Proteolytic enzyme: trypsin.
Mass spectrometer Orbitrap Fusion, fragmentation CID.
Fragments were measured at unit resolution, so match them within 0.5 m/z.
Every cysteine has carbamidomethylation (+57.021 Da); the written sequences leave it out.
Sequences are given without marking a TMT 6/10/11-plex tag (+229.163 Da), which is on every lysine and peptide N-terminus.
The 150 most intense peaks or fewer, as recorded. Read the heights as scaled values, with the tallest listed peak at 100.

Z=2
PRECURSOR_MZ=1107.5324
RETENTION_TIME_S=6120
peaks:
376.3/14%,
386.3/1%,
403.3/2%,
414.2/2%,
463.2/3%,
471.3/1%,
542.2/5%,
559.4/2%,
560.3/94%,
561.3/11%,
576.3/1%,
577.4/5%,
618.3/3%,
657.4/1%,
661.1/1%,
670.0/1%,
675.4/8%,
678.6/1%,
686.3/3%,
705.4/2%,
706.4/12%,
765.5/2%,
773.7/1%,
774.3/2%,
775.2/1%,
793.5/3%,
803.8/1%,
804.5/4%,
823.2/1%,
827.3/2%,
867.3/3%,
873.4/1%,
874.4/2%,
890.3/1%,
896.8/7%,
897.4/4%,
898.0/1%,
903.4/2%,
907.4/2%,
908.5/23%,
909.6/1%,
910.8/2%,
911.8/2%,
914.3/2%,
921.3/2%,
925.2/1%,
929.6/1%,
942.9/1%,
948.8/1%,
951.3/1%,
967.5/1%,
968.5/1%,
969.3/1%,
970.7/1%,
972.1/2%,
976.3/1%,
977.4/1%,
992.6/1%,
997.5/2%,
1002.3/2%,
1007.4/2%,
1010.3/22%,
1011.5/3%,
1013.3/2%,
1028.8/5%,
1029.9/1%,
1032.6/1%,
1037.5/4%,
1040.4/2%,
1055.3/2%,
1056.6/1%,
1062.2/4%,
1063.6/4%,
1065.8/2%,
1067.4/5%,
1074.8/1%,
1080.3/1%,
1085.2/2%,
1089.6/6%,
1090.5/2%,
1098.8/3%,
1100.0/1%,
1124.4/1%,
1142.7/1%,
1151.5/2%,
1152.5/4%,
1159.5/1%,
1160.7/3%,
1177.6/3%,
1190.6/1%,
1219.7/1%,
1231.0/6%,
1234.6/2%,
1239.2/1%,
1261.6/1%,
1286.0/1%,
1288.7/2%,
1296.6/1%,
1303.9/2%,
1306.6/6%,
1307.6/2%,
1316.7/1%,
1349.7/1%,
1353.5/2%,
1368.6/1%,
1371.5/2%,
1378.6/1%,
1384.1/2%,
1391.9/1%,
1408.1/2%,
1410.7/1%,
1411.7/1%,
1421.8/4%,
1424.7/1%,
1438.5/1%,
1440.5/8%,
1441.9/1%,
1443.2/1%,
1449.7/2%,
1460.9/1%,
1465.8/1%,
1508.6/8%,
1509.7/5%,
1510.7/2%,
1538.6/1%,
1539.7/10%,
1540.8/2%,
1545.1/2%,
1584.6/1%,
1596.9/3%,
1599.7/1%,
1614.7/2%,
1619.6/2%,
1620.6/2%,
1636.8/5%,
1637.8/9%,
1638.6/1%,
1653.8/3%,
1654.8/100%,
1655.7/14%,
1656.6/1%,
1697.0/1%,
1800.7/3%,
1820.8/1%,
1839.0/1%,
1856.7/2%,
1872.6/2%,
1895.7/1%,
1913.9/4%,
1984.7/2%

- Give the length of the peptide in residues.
  Length: 15 residues.

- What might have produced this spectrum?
  ALYESDENCEVDPSK
Certainty: very strong

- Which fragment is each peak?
  376.3 y1, 463.2 y2, 560.3 y3, 675.4 y4, 1063.6 y7, 1177.6 y8, 1306.6 y9, 1421.8 y10, 1508.6 y11, 1637.8 y12, 1800.7 y13, 1913.9 y14, 577.4 b3, 706.4 b4, 793.5 b5, 908.5 b6, 1037.5 b7, 1440.5 b10, 1539.7 b11, 1654.8 b12, 1288.7 y9-H2O, 1636.8 b12-H2O, 1098.8 prec-H2O++, 561.3 y3 iso1, 909.6 b6 iso1, 1307.6 y9 iso1, 1509.7 y11 iso1, 1540.8 b11 iso1, 1638.6 y12 iso1, 1655.7 b12 iso1

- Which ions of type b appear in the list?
  b3, b4, b5, b6, b7, b10, b11 and b12.